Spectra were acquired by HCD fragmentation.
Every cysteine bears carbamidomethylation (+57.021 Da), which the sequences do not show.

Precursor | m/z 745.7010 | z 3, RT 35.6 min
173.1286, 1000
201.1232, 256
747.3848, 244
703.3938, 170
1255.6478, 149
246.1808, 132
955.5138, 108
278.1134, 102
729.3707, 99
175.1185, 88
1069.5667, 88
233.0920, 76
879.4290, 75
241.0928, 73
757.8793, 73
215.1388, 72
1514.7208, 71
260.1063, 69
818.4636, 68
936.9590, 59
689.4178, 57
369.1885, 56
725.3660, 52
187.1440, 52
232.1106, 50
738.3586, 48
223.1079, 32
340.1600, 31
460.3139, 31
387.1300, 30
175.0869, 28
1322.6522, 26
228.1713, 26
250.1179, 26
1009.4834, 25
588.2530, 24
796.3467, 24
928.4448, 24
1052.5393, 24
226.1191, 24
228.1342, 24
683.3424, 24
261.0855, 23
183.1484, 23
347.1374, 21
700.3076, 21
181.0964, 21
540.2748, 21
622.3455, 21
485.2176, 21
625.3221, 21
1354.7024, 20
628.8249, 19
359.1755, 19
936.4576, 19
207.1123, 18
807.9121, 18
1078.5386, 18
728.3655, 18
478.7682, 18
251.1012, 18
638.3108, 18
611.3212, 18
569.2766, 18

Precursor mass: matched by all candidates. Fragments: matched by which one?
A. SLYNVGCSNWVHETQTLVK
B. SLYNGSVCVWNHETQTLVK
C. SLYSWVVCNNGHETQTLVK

B - SLYNGSVCVWNHETQTLVK.

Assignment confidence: high, 99%
Peak labels: {"a2": 173.1286, "b2": 201.1232, "y10": 1255.6478, "y2": 246.1808, "y8": 955.5138, "int. YN": 278.1134, "y9": 1069.5667, "y15^2": 879.4290, "y12^2": 757.8793, "int. TL": 215.1388, "y12": 1514.7208, "int. VC": 260.1063, "y7": 818.4636, "y6": 689.4178, "int. TL-CO": 187.1440, "int. VC-CO": 232.1106, "y4": 460.3139, "y2-H2O": 228.1713, "int. YN-CO": 250.1179, "y17-NH3^2": 1009.4834, "y9-NH3": 1052.5393, "int. SVC": 347.1374, "b12-H2O^2": 700.3076, "y11": 1354.7024, "int. VCV": 359.1755, "y16^2": 936.4576}